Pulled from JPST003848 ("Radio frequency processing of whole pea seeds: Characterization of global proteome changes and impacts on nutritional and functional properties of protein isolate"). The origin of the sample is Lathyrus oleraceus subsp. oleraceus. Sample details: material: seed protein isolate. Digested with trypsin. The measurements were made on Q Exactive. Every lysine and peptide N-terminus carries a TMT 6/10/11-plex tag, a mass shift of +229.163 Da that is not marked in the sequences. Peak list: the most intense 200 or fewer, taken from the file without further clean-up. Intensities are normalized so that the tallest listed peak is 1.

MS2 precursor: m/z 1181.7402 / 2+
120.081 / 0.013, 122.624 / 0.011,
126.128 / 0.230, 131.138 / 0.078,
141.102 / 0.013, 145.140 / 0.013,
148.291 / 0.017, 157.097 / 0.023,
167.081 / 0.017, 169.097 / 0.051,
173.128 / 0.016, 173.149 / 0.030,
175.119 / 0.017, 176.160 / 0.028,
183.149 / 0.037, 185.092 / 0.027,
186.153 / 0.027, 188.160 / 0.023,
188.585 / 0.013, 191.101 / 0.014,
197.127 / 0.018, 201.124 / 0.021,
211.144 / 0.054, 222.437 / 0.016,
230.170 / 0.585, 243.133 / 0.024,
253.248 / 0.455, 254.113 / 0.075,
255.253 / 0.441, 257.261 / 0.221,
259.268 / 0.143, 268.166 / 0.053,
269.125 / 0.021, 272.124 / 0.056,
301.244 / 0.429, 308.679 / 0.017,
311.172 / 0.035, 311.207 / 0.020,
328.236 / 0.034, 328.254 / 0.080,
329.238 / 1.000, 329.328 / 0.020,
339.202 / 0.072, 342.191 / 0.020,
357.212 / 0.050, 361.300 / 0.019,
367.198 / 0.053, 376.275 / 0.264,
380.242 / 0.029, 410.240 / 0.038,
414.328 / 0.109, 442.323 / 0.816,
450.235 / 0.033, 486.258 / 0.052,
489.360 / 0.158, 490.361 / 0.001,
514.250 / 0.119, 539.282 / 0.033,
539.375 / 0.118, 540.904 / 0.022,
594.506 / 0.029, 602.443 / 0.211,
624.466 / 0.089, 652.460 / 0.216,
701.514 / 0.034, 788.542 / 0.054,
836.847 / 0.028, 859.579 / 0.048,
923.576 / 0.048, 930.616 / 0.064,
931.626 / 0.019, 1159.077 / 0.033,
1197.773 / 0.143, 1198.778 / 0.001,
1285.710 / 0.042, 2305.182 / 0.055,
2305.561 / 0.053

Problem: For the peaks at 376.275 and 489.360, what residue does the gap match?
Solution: The residue matching the gap of 113.085 is leucine or isoleucine (L/I), residue mass 113.084.

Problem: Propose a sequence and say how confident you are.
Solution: VIPIPSSIEPAVAASVLLK - 99%

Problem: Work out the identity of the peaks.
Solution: 126.128 (reporter ion), 131.138 (reporter ion), 141.102 (int PA-CO), 157.097 (int PS-CO), 167.081 (int PS-H2O), 169.097 (int PA), 173.128 (int SI-CO), 183.149 (int IP-CO), 185.092 (int PS), 201.124 (int SI), 211.144 (int IP), 230.170 (tag ion), 243.133 (int IE), 254.113 (int PSS-H2O), 268.166 (int PAV), 272.124 (int PSS), 301.244 (a1+), 329.238 (b1+), 339.202 (int PAVA), 376.275 (y1+), 410.240 (int PAVAA), 414.328 (a2+), 442.323 (b2+), 489.360 (y2+), 490.361 (y2+ isotope), 514.250 (int PSSIE), 539.375 (b3+), 602.443 (y3+), 624.466 (a4+), 652.460 (b4+), 701.514 (y4+), 788.542 (y5+), 859.579 (y6+), 923.576 (b7+), 930.616 (y7+), 931.626 (y7+ isotope), 1197.773 (y10+), 1198.778 (y10+ isotope)

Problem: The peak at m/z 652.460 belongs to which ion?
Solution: m/z 652.460 is due to b4+, that is, the first 4 residues (VIPI), charge 1+.

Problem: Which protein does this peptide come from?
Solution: Probable quinone oxidoreductase (KIW84_076259, A0A9D4VXP2, Pisum sativum), residues 156 to 174.

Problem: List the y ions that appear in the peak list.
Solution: y1, y2, y3, y4, y5, y6, y7 and y10.